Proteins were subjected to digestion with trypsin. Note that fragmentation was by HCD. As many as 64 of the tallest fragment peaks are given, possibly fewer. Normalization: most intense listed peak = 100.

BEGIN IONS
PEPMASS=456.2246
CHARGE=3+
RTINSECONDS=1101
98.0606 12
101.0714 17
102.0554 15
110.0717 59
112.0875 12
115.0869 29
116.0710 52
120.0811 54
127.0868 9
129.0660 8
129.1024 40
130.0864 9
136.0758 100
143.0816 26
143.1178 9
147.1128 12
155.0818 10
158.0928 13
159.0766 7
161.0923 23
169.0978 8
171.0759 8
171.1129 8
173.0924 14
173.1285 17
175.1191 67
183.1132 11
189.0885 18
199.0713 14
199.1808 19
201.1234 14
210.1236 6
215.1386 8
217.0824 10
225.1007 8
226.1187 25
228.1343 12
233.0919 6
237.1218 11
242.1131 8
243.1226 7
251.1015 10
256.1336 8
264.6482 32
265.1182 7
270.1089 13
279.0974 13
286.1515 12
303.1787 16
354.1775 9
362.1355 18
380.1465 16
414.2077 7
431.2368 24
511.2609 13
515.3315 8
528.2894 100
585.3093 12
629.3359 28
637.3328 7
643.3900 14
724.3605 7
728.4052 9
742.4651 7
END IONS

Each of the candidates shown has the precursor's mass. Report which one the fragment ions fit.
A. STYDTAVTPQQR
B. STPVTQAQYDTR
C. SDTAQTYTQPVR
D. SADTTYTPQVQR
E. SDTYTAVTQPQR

Answer: A
Matched b and y ions: 8 for A, 2 for B, 1 for C, 4 for D and 6 for E.

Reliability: confident, 99%
Annotation: 101.0714 -> imm Q | 112.0875 -> imm R-17 | 136.0758 -> imm Y | 158.0928 -> y1-17 | 161.0923 -> a2 | 171.0759 -> b2-18 | 175.1191 -> y1 | 189.0885 -> b2 | 256.1336 -> y4-17(2+) | 264.6482 -> y4(2+) | 286.1515 -> y2-17 | 303.1787 -> y2 | 354.1775 -> internal-PQQ | 362.1355 -> internal-TYD-18 | 380.1465 -> internal-TYD | 414.2077 -> y3-17 | 431.2368 -> y3 | 511.2609 -> y4-17 | 528.2894 -> y4 | 629.3359 -> y5 | 728.4052 -> y6